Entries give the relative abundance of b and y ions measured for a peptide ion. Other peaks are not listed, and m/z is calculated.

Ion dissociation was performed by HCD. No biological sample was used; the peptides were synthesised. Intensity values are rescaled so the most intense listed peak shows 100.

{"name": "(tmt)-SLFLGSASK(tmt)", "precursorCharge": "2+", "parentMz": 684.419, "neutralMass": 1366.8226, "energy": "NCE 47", "ions": [[317.202, 100, "b1"], [376.276, 16, "y1"], [430.286, 57, "b2"], [463.308, 13, "y2"], [534.345, 6, "y3"], [577.355, 27, "b3"], [621.377, 4, "y4"], [678.398, 10, "y5"], [690.439, 6, "b4"], [747.460, 5, "b5"], [791.482, 4, "y6"], [834.492, 3, "b6"], [938.551, 2, "y7"]]}

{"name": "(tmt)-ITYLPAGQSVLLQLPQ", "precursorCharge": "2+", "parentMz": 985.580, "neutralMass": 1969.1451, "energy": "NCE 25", "ions": [[147.076, 8, "y1"], [244.129, 100, "y2"], [357.213, 19, "y3"], [485.272, 4, "y4"], [598.356, 3, "y5"], [607.365, 4, "b3"], [720.449, 31, "b4"], [888.539, 9, "b6"], [945.561, 4, "b7"], [1073.619, 6, "b8"], [1160.651, 4, "b9"], [1250.710, 4, "y12"], [1259.720, 13, "b10"], [1372.804, 9, "b11"], [1485.888, 10, "b12"], [1613.946, 12, "b13"], [1727.031, 22, "b14"]]}

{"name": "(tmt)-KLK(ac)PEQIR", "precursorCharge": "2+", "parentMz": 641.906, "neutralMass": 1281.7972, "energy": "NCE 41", "ions": [[175.119, 43, "y1"], [288.203, 6, "y2"], [416.262, 23, "y3"], [471.349, 18, "b2"], [545.304, 2, "y4"], [641.455, 33, "b3"], [642.357, 100, "y5"], [812.462, 4, "y6"], [867.550, 7, "b5"], [925.547, 2, "y7"], [995.609, 4, "b6"]]}

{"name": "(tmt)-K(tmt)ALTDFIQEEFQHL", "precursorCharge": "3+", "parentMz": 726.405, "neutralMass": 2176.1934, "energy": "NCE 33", "ions": [[269.161, 100, "y2"], [294.218, 3, "b1++"], [329.736, 7, "b2++"], [386.278, 14, "b3++"], [397.219, 7, "y3"], [436.802, 8, "b4++"], [494.316, 77, "b5++"], [544.288, 8, "y4"], [567.850, 45, "b6++"], [587.428, 4, "b1"], [624.392, 48, "b7++"], [658.465, 1, "b2"], [688.421, 51, "b8++"], [752.942, 55, "b9++"], [771.549, 3, "b3"], [802.373, 4, "y6"], [817.464, 93, "b10++"], [890.998, 28, "b11++"], [930.432, 3, "y7"], [955.027, 31, "b12++"], [987.624, 5, "b5"], [1043.516, 2, "y8"], [1134.692, 4, "b6"], [1190.584, 3, "y9"], [1247.776, 6, "b7"], [1375.835, 2, "b8"], [1406.659, 1, "y11"]]}